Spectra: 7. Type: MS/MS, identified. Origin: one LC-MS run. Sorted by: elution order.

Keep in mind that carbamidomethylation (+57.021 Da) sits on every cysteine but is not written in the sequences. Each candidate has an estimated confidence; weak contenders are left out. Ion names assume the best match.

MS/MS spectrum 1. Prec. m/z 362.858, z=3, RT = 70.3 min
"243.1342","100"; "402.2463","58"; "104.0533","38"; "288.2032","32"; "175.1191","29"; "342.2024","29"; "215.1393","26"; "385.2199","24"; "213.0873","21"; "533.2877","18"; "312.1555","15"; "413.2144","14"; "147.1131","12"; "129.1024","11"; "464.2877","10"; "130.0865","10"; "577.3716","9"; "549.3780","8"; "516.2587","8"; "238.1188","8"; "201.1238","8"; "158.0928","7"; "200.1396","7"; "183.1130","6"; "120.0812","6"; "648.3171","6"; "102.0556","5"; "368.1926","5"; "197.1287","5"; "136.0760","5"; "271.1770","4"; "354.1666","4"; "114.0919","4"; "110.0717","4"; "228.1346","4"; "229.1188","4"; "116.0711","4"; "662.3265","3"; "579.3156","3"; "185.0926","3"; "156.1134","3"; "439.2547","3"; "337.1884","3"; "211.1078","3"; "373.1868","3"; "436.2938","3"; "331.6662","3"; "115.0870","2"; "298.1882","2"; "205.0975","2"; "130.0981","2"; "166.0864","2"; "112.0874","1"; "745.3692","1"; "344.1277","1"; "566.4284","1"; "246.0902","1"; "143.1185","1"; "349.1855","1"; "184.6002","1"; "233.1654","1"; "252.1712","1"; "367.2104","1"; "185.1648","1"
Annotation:
175.1191 → y1
288.2032 → y2
402.2463 → y3
533.2877 → y4
648.3171 → y5
745.3692 → y6
373.1868 → y6^2
243.1342 → b2
342.2024 → b3
439.2547 → b4
158.0928 → y1-17
271.1770 → y2-17
385.2199 → y3-17
516.2587 → y4-17
215.1393 → a2
185.0926 → int(PD-28)
197.1287 → int(VP)
200.1396 → int(NI-28)
201.1238 → int(EV-28)
211.1078 → int(EV-18)
213.0873 → int(PD)
228.1346 → int(NI)
229.1188 → int(EV)
246.0902 → int(MN)
312.1555 → int(VPD)
344.1277 → int(PDM)
102.0556 → imm. E
104.0533 → imm. M
112.0874 → imm. R-17
First choice: LEVPDMNIR (0.99)
Modifications: none
Matched intensity: 75%
Observed mass: 1085.552 Da

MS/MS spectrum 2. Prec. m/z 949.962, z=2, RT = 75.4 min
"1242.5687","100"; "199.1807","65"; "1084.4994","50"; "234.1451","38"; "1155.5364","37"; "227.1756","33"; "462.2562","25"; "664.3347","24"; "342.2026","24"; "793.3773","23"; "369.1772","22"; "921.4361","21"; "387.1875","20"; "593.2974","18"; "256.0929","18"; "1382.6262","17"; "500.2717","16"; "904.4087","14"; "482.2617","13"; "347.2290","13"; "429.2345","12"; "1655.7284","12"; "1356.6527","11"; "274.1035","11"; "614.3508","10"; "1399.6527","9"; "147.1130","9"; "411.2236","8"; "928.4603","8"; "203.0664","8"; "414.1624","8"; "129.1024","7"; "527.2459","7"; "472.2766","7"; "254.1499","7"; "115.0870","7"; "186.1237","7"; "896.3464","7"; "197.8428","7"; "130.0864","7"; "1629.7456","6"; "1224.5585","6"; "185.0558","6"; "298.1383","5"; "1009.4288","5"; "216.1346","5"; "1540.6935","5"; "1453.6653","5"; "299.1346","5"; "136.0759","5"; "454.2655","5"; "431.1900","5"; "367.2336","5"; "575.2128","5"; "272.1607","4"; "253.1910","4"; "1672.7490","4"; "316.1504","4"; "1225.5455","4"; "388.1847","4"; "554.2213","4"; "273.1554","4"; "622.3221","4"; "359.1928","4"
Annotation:
147.1130 → y1
234.1451 → y2
347.2290 → y3
462.2562 → y4
593.2974 → y5
664.3347 → y6
793.3773 → y7
921.4361 → y8
1084.4994 → y9
1155.5364 → y10
1242.5687 → y11
1399.6527 → y12
1672.7490 → y15
227.1756 → b2
342.2026 → b3
429.2345 → b4
500.2717 → b5
129.1024 → y1-18
130.0864 → y1-17
216.1346 → y2-18
904.4087 → y8-17
1224.5585 → y11-18
1225.5455 → y11-17
1382.6262 → y12-17
1453.6653 → y13-17
1540.6935 → y14-17
1655.7284 → y15-17
411.2236 → b4-18
482.2617 → b5-18
199.1807 → a2
472.2766 → a5
185.0558 → int(DS-18)
203.0664 → int(DS)
256.0929 → int(DSA-18)
274.1035 → int(DSA)
298.1383 → int(IDS-18)
316.1504 → int(IDS)
387.1875 → int(IDSA)
431.1900 → int(DSAR(cit))
136.0759 → imm. Y
First choice: IIDSAR(cit)SAYQEAMDISK (0.99)
Modifications: citrullination on R6
Matched intensity: 82%
Observed mass: 1897.909 Da

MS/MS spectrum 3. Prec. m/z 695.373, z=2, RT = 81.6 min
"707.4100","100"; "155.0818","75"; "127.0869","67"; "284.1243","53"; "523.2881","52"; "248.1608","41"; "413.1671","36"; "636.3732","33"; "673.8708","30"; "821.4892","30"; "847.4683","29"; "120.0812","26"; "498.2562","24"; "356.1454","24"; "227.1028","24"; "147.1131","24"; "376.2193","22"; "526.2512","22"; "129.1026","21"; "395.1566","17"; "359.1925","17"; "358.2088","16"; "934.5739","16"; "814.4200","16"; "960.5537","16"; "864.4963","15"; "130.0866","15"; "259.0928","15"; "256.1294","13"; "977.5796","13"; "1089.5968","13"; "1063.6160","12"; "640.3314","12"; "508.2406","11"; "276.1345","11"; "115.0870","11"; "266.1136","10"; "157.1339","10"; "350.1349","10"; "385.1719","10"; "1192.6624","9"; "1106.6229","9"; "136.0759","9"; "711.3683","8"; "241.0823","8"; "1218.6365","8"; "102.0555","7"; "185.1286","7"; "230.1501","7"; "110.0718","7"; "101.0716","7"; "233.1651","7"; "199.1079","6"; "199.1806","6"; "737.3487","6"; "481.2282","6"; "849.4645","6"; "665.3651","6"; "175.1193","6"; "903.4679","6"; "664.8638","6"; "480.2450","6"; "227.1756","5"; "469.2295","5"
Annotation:
147.1131 → y1
248.1608 → y2
376.2193 → y3
523.2881 → y4
636.3732 → y5
707.4100 → y6
864.4963 → y7
977.5796 → y8
1106.6229 → y9
155.0818 → b2
284.1243 → b3
413.1671 → b4
526.2512 → b5
129.1026 → y1-18
130.0866 → y1-17
230.1501 → y2-18
358.2088 → y3-18
359.1925 → y3-17
847.4683 → y7-17
960.5537 → y8-17
1089.5968 → y9-17
1218.6365 → y10-17
266.1136 → b3-18
395.1566 → b4-18
508.2406 → b5-18
737.3487 → b7-17
127.0869 → a2
256.1294 → a3
385.1719 → a4
498.2562 → a5
157.1339 → int(AL-28)
185.1286 → int(AL)
199.1079 → int(PE-28)
227.1028 → int(PE)
241.0823 → int(EE-18)
259.0928 → int(EE)
276.1345 → int(FQ)
356.1454 → int(PEE)
469.2295 → int(PEEL)
101.0716 → imm. Q
102.0555 → imm. E
120.0812 → imm. F
First choice: GPEELR(cit)ALFQTK (0.99)
Modifications: citrullination on R6
Matched intensity: 81%
Observed mass: 1388.731 Da

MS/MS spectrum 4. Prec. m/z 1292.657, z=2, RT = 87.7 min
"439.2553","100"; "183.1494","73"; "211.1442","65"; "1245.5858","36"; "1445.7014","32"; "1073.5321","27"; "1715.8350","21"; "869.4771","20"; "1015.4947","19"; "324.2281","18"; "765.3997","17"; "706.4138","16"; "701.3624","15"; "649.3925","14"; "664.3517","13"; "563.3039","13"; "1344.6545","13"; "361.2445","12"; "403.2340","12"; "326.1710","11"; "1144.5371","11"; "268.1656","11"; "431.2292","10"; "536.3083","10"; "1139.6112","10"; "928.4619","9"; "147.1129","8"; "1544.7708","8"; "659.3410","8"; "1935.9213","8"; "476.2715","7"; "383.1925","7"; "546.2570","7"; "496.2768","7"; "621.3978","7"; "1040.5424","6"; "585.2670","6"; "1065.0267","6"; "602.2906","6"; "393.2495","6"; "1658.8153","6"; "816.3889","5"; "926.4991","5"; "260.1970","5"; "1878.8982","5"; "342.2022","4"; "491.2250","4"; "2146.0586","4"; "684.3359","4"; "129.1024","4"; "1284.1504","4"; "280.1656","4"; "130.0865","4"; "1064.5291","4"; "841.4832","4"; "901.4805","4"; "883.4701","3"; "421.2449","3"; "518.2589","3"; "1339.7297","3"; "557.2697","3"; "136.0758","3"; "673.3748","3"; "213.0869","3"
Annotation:
147.1129 → y1
260.1970 → y2
361.2445 → y3
476.2715 → y4
563.3039 → y5
664.3517 → y6
765.3997 → y7
928.4619 → y8
1015.4947 → y9
1144.5371 → y10
1245.5858 → y11
1344.6545 → y12
1445.7014 → y13
1544.7708 → y14
1658.8153 → y15
1715.8350 → y16
1878.8982 → y17
1935.9213 → y18
2146.0586 → y20
1073.5321 → y20^2
211.1442 → b2
324.2281 → b3
439.2553 → b4
536.3083 → b5
649.3925 → b6
706.4138 → b7
869.4771 → b8
926.4991 → b9
1040.5424 → b10
1139.6112 → b11
1339.7297 → b13
129.1024 → y1-18
130.0865 → y1-17
1064.5291 → y20-18^2
1065.0267 → y20-17^2
421.2449 → b4-18
183.1494 → a2
621.3978 → a6
841.4832 → a8
1284.1504 → precursor-17^2
213.0869 → int(DP)
268.1656 → int(PLG)
326.1710 → int(LDP)
342.2022 → int(ILD)
383.1925 → int(DPLG)
431.2292 → int(PLGY)
602.2906 → int(PLGYGN)
136.0758 → imm. Y
First choice: PILDPLGYGNVTVTESYTTSDTLK (0.99)
Modifications: none
Matched intensity: 88%
Observed mass: 2583.299 Da

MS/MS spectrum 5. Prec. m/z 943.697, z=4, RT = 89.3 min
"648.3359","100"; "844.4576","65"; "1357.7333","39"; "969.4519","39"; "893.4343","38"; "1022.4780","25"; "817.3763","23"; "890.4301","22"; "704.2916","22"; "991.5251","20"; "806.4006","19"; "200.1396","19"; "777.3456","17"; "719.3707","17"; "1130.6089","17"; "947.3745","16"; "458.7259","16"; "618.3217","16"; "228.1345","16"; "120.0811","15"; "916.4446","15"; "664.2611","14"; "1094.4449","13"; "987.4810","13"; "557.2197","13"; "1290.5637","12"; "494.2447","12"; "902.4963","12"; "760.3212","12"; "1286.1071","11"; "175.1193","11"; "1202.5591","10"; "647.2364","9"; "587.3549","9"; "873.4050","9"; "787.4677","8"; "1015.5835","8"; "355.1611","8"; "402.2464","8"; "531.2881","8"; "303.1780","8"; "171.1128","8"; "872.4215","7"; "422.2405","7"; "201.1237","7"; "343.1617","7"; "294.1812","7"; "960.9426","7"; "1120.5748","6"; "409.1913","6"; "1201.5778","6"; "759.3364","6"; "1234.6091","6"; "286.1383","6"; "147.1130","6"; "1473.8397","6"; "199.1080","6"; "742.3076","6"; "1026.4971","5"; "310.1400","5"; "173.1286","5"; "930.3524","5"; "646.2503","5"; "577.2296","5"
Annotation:
175.1193 → y1
303.1780 → y2
402.2464 → y3
531.2881 → y4
618.3217 → y5
719.3707 → y6
806.4006 → y7
893.4343 → y8
1022.4780 → y9
1286.1071 → y23^2
199.1080 → b2
704.2916 → b7
817.3763 → b8
916.4446 → b9
987.4810 → b10
1201.5778 → b12
171.1128 → a2
286.1383 → int(AVD)
120.0811 → imm. F
First choice: PTMSSAEIVAVDPDEPIHGPPFDFSLESSTSEVQR (0.90)
Modifications: none
Matched intensity: 30%
Observed mass: 3770.759 Da

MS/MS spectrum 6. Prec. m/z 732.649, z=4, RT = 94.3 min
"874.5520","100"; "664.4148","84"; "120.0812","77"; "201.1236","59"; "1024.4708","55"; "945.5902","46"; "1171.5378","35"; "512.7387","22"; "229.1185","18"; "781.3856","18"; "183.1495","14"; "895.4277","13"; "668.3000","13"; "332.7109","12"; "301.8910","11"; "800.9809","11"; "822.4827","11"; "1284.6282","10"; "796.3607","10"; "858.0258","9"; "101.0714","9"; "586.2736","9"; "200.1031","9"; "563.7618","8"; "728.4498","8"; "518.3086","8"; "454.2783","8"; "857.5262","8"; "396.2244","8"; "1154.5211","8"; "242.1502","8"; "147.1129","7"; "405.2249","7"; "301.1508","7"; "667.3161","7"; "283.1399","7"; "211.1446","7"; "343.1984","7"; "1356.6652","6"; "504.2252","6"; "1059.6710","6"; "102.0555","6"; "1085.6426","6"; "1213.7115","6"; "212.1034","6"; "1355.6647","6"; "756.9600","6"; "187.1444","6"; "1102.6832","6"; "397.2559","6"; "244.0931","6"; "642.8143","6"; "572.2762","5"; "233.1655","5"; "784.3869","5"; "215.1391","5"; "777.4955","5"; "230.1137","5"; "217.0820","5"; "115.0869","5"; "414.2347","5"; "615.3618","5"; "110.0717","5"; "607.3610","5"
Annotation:
147.1129 → y1
397.2559 → y3
454.2783 → y4
664.4148 → y6
332.7109 → y6^2
777.4955 → y7
874.5520 → y8
945.5902 → y9
1102.6832 → y10
822.4827 → y15^2
229.1185 → b2
668.3000 → b6
781.3856 → b7
895.4277 → b8
1024.4708 → b9
512.7387 → b9^2
1171.5378 → b10
586.2736 → b10^2
1284.6282 → b11
642.8143 → b11^2
1355.6647 → b12
857.5262 → y8-17
1085.6426 → y10-17
1213.7115 → y11-17
607.3610 → y11-17^2
504.2252 → b9-17^2
1154.5211 → b10-17
201.1236 → a2
183.1495 → int(PL-28)
187.1444 → int(TL-28)
200.1031 → int(AQ)
211.1446 → int(PL)
212.1034 → int(QT-18)
215.1391 → int(TL)
230.1137 → int(QT)
242.1502 → int(QL)
244.0931 → int(NE)
283.1399 → int(AQT-18)
301.1508 → int(AQT)
343.1984 → int(QTL)
405.2249 → int(PLGH)
414.2347 → int(LAQT)
518.3086 → int(PLGHI)
615.3618 → int(PLPLGH)
101.0714 → imm. Q
102.0555 → imm. E
110.0717 → imm. H
120.0812 → imm. F
1356.6652 → b12 isotope
First choice: DLSSHQLNEFLAQTLQR(cit)APLPLGHIK (0.95)
Modifications: citrullination on R17
Matched intensity: 88%
Observed mass: 2926.567 Da

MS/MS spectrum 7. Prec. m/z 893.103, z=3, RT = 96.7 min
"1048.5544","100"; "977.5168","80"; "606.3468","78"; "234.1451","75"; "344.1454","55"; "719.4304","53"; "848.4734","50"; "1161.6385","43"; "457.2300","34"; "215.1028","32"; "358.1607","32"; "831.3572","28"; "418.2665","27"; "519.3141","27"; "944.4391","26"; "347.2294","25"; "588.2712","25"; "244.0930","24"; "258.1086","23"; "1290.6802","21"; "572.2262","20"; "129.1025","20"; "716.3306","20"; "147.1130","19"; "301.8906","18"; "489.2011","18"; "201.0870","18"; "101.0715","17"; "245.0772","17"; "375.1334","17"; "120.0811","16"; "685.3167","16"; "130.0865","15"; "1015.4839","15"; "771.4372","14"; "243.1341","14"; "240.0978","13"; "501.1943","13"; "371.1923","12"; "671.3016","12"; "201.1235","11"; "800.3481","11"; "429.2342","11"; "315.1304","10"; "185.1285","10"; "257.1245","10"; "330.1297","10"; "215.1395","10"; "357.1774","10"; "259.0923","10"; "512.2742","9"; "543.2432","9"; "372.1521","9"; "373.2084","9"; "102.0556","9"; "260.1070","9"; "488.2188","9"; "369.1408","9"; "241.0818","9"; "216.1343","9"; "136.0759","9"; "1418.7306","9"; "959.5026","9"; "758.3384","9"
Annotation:
147.1130 → y1
234.1451 → y2
347.2294 → y3
418.2665 → y4
519.3141 → y5
606.3468 → y6
719.4304 → y7
848.4734 → y8
977.5168 → y9
1048.5544 → y10
1161.6385 → y11
1290.6802 → y12
1418.7306 → y13
215.1028 → b2
344.1454 → b3
457.2300 → b4
588.2712 → b5
716.3306 → b6
831.3572 → b7
944.4391 → b8
1015.4839 → b9
129.1025 → y1-18
130.0865 → y1-17
216.1343 → y2-18
201.1235 → y4-17^2
959.5026 → y9-18
429.2342 → a4
185.1285 → int(IA)
201.0870 → int(AE)
215.1395 → int(EL-28)
240.0978 → int(QE-18)
241.0818 → int(EE-18)
243.1341 → int(EL)
244.0930 → int(QD)
245.0772 → int(DE)
257.1245 → int(QQ)
258.1086 → int(QE)
259.0923 → int(EE)
260.1070 → int(MQ)
315.1304 → int(ADQ)
330.1297 → int(AEE)
357.1774 → int(QDI)
358.1607 → int(DEL)
371.1923 → int(QEL)
372.1521 → int(DQQ)
373.2084 → int(ISTA)
375.1334 → int(MQD)
488.2188 → int(LMQD)
489.2011 → int(DELM)
501.1943 → int(DQQE)
101.0715 → imm. Q
102.0556 → imm. E
First choice: VDELMQDIADQQELAEEISTAISK via the M+1 peak (0.90)
Modifications: none
Matched intensity: 89%
Observed mass: 2676.287 Da (M+1 peak)

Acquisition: The sample comes from Homo sapiens. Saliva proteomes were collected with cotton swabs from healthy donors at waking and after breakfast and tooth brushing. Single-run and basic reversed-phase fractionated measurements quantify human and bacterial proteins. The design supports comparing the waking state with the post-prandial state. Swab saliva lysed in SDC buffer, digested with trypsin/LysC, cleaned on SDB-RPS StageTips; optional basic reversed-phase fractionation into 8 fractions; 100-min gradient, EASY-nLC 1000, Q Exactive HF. Sample conditions: material: saliva; clinical group: healthy; fraction: 3. Digestion protease: trypsin. Ions fragmented via HCD.